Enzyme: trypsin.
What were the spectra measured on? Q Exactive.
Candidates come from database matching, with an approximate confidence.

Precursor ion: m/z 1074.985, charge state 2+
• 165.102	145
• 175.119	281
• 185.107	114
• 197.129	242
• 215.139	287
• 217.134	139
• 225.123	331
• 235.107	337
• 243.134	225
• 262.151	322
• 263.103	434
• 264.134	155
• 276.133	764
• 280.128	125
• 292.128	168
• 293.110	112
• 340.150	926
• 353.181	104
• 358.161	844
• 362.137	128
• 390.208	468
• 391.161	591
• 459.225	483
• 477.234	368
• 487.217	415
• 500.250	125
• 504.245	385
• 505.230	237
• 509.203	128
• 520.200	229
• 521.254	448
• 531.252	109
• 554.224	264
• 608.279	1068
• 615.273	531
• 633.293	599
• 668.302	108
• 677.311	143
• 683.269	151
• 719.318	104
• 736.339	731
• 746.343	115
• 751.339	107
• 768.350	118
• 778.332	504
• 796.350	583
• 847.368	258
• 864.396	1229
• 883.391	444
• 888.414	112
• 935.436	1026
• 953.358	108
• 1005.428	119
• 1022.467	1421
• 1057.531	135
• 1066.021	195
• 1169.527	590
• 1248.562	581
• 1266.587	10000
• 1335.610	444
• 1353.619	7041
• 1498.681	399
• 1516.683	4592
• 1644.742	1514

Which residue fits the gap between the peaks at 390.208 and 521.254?
Between the peaks lies a gap of 131.046, matching methionine (M), for which the residue mass is 131.040.

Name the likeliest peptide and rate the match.
ELDFQYSPFSAQQSMQSR, 99%

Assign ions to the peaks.
175.119 y1, 215.139 a2, 225.123 b2-H2O, 235.107 internal FS, 243.134 b2, 262.151 y2, 263.103 internal DF, 264.134 internal QY-CO, 276.133 internal FQ, 292.128 internal QY, 340.150 b3-H2O, 358.161 b3, 390.208 y3, 391.161 internal DFQ, 477.234 a4, 487.217 b4-H2O, 504.245 internal LDFQ, 505.230 b4, 521.254 y4, 531.252 internal PFSAQ, 554.224 internal DFQY, 608.279 y5, 615.273 b5-H2O, 633.293 b5, 668.302 y12-H2O++, 677.311 y12++, 719.318 y6-NH3, 736.339 y6, 768.350 a6, 796.350 b6, 847.368 y7-NH3, 864.396 y7, 935.436 y8, 1022.467 y9, 1169.527 y10, 1266.587 y11, 1335.610 y12-H2O, 1353.619 y12, 1498.681 y13-H2O, 1516.683 y13, 1644.742 y14

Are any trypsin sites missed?
Count: 0.